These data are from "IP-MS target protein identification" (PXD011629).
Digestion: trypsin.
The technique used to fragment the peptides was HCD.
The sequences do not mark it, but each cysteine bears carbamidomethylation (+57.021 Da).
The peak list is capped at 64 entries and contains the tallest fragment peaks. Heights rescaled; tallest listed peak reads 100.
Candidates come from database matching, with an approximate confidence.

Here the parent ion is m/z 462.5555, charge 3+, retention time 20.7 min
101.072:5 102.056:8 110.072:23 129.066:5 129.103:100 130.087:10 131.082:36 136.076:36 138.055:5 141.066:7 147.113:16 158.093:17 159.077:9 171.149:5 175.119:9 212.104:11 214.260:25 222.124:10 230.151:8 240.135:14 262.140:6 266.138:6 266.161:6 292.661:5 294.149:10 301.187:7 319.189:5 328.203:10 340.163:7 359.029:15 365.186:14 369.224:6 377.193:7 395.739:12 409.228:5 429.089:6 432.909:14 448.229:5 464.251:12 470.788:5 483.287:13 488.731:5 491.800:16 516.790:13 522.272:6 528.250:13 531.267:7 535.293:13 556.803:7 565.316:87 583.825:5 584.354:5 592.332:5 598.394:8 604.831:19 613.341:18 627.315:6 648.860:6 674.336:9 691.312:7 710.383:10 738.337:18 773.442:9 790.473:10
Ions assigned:
| m/z | ion |
|---|---|
| 147.113 | y1+ |
| 294.149 | y2+ |
| 365.186 | y3+ |
| 528.250 | y4+ |
| 691.312 | y5+ |
| 266.161 | b2+ |
| 129.103 | y1-H2O+ |
| 130.087 | y1-NH3+ |
| 230.151 | y2-CH4SO+ |
| 301.187 | y3-CH4SO+ |
| 464.251 | y4-CH4SO+ |
| 627.315 | y5-CH4SO+ |
| 319.189 | b3-H2O+ |
| 101.072 | imm. Q |
| 102.056 | imm. E |
| 110.072 | imm. H |
| 136.076 | imm. Y |
Ranked matches: {"HKATEQYYAM[Oxidation]K": 0.99}
Modified residues: oxidation on M10; Chemical formula: C61H92N16O19S; Monoisotopic mass: 1384.6445 Da; Intensity explained: 34%; Bond coverage: 6 of 10; Measured neutral mass: 1384.645 Da; Stretches of unproven order: H1-K2, A3-Q6